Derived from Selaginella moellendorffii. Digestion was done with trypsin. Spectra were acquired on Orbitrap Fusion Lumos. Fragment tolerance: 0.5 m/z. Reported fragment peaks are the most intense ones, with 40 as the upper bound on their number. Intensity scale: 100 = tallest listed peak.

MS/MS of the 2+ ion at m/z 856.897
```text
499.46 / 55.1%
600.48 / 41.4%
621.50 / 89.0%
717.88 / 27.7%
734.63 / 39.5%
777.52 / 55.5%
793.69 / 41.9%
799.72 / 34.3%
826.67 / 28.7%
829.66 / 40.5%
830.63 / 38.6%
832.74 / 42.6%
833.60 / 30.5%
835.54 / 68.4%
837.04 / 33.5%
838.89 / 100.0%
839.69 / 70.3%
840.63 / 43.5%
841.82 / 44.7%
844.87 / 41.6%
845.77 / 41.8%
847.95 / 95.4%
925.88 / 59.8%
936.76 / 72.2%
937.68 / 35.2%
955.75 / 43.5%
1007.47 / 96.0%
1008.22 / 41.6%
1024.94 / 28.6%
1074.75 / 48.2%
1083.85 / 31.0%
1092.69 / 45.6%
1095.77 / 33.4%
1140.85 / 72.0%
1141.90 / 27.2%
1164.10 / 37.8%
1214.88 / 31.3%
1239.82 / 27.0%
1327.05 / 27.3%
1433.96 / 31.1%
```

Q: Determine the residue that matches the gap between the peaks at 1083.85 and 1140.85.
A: Difference 57.00, in line with glycine (G) (residue mass 57.02).

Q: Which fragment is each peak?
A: 847.95: precursor-18^2 | 621.50: y5 | 936.76: y8 | 1140.85: y10 | 835.54: y7 | 777.52: b8 | 1092.69: b11 | 734.63: y6 | 937.68: y8 13C | 799.72: y15^2 | 1083.85: y9 | 1327.05: y12 | 1141.90: y10 13C | 1239.82: b12

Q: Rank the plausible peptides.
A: DPSSGEGFTTIFNNAR [99%]

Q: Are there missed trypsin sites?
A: No missed cleavages.

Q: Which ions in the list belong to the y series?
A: y5, y6, y7, y8, y9, y10, y12 and y15.